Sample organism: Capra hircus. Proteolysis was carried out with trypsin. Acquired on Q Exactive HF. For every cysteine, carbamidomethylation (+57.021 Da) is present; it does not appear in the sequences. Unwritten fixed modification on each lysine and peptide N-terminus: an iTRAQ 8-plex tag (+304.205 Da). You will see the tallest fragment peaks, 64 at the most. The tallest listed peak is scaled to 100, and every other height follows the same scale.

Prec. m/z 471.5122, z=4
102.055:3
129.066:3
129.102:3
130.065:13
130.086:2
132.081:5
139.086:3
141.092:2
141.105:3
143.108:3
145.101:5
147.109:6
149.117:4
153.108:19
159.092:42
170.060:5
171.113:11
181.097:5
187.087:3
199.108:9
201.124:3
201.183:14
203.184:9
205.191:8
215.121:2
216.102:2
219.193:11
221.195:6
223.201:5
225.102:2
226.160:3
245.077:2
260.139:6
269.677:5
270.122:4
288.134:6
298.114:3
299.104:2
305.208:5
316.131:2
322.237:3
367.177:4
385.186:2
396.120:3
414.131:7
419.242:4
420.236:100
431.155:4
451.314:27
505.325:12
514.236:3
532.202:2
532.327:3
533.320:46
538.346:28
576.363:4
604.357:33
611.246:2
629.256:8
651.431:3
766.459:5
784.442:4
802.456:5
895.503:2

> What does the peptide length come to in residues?
It contains 11 residues.

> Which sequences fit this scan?
DLAPTWEDLSK, probability 99%

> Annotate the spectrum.
b1+: 420.236
b2+: 533.320
Imm-W: 159.092
b3+: 604.357
y2+: 538.346
y1+: 451.314
a2+: 505.325
internal PT-CO: 171.113
internal PT: 199.108
internal PTWED: 629.256
internal TW: 288.134
internal TW-CO: 260.139
internal PT-H2O: 181.097
intact tag: 305.208
y4+: 766.459
b5+: 802.456
y2++: 269.677
a3+: 576.363
b5-H2O+: 784.442
internal WED: 431.155
internal TW-H2O: 270.122
internal LS: 201.124
Imm-E: 102.055
y1++: 226.160
y3+: 651.431
internal PTW: 385.186
y5+: 895.503
internal ED: 245.077
internal TWED: 532.202